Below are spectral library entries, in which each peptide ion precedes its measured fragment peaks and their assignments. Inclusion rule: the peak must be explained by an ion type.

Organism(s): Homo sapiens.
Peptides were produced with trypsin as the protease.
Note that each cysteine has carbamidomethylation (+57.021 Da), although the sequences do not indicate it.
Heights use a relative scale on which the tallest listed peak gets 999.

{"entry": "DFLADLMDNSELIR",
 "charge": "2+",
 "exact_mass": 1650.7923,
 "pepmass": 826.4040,
 "peak_list": [[120.081, 699, "imm(F)"], [175.119, 512, "y1"], [233.165, 400, "int. FL-CO"], [235.108, 654, "a2"], [261.161, 420, "int. FL"], [263.103, 999, "b2"], [300.155, 209, "int. LAD"], [376.186, 421, "b3"], [731.401, 155, "y6"], [846.434, 431, "y7"], [977.464, 527, "y8"], [1090.538, 351, "y9"], [1205.591, 630, "y10"], [1276.602, 560, "y11"]]}
Posterior probability: 99%

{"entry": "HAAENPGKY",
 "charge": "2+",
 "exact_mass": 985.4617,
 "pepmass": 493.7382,
 "peak_list": [[70.066, 511, "imm(P)"], [84.045, 70, "imm(E-H2O)"], [84.081, 834, "imm(K-NH3)"], [87.056, 41, "imm(N)"], [101.108, 72, "imm(K)"], [102.056, 60, "imm(E)"], [110.072, 999, "imm(H)"], [136.076, 207, "imm(Y)"], [155.082, 38, "int. PG"], [181.109, 252, "a2"], [182.082, 64, "y1"], [186.123, 188, "int. GK"], [209.103, 578, "b2"], [212.102, 38, "int. NP"], [262.129, 101, "b3-H2O"], [280.141, 75, "b3"], [283.176, 395, "int. PGK"], [293.150, 42, "y2-NH3"], [310.176, 202, "y2"], [330.641, 52, "b7-NH3²⁺"], [367.198, 44, "y3"], [391.173, 37, "b4-H2O"], [394.690, 53, "b8-NH3²⁺"], [409.184, 118, "b4"], [464.250, 220, "y4"], [506.201, 84, "b5-NH3"], [523.225, 568, "b5"], [649.303, 58, "a7"], [659.291, 40, "b7-H2O"], [660.275, 73, "b7-NH3"], [677.299, 276, "b7"], [778.375, 89, "y7"], [849.409, 84, "y8"]]}
Posterior probability: 99%

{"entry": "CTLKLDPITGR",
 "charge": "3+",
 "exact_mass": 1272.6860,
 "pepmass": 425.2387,
 "peak_list": [[133.043, 175, "a1"], [158.092, 93, "y1-NH3"], [175.119, 566, "y1"], [232.140, 99, "y2"], [234.093, 97, "a2"], [262.086, 128, "b2"], [272.166, 314, "y5²⁺"], [333.188, 999, "y3"], [366.194, 78, "b6²⁺"], [369.212, 92, "int. PITG"], [446.271, 184, "y4"], [543.324, 624, "y5"], [731.377, 181, "b6"], [771.441, 80, "y7"]]}
Posterior probability: 90%